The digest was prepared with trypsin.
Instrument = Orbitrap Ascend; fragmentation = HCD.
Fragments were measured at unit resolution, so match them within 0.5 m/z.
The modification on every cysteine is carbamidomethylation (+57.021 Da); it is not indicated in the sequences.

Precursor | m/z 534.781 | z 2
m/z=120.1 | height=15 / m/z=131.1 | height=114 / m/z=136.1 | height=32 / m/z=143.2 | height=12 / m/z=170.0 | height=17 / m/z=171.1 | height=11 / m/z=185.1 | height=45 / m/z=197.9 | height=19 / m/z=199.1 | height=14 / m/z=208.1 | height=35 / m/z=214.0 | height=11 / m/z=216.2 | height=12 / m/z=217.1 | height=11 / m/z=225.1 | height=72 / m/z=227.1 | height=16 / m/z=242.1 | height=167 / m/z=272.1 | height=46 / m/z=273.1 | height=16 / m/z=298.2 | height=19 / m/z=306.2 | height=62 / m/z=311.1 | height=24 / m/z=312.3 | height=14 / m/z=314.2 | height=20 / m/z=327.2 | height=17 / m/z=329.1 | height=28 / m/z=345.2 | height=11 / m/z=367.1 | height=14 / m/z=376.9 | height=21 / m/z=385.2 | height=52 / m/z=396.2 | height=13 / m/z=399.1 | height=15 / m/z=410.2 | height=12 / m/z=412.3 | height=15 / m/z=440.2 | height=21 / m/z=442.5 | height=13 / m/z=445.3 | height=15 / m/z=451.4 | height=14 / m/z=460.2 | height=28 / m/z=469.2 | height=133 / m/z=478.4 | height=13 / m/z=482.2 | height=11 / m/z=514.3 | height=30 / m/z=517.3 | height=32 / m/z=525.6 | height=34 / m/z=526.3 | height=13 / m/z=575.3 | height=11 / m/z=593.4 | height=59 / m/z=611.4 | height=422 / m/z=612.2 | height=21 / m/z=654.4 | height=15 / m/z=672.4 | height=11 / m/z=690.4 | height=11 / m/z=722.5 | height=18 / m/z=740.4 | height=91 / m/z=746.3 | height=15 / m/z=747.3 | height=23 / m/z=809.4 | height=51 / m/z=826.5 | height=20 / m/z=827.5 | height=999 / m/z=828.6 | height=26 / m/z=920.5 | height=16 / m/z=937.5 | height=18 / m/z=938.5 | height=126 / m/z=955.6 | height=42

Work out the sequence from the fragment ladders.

Precursor m/z 534.781 at 2+ works out to 1067.547 Da neutral mass.

y series | from C-terminus | start H2O + H+ (19.018):
y 185.1: +166.1 = an unassigned stretch
y 385.2: +200.1 = a gap, perhaps A + E, or L/I + S, or T + V
y 514.3: +129.1 = E
y 611.4: +97.1 = P
y 740.4: +129.0 = E
y 827.5: +87.1 = S
y 955.6: +128.1 = K/Q
The gap from the last y ion to the whole peptide (MH+) is 113.0, which corresponds to L/I

From the N-terminus, the b series, with one proton (1.007) as its origin:
b2 242.1: +241.1 = a gap, perhaps K/Q + L/I
b3 329.1: +87.0 = S

Reading, N- to C-terminus: L(K/Q)SEPE{200.1}{166.1} (unresolved stretches are given as masses). L = Leu or Ile.

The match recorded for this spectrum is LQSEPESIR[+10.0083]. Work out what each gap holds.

Gap 200.1 -> SI (200.116)
Gap 166.1 -> R[+10.0083] (166.109)
Whole peptide: calculated 1067.549 Da, measured 1067.547.

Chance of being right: 99%
Interpreted peaks: 827.5 -> y7 | 611.4 -> y5 | 242.1 -> b2 | 469.2 -> y8-H2O(2+) | 938.5 -> y8-NH3 | 740.4 -> y6 | 225.1 -> b2-NH3 | 306.2 -> y5(2+) | 593.4 -> y5-H2O | 385.2 -> y3 | 809.4 -> y7-H2O | 185.1 -> y1 | 955.6 -> y8 | 514.3 -> y4 | 329.1 -> b3 | 828.6 -> y7 iso1 | 311.1 -> b3-H2O | 612.2 -> y5 iso1 | 440.2 -> b4-H2O